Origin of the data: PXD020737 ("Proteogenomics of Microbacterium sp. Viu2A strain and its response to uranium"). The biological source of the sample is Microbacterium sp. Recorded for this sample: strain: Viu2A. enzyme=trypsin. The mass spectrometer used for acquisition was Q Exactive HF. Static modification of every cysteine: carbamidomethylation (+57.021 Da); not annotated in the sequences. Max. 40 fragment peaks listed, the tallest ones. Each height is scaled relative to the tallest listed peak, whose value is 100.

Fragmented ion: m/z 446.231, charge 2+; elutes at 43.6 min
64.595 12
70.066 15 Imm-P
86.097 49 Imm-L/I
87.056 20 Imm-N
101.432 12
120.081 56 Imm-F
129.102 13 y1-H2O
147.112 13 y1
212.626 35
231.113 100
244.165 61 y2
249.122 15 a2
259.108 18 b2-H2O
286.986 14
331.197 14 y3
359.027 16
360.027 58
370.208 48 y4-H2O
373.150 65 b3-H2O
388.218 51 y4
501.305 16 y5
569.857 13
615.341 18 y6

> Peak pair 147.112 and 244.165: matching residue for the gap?
Gap of 97.053 observed, consistent with residue mass 97.053 for proline (P).

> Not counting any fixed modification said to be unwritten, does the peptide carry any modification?
No.

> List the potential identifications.
EFNLGSPK
Estimated probability: 99%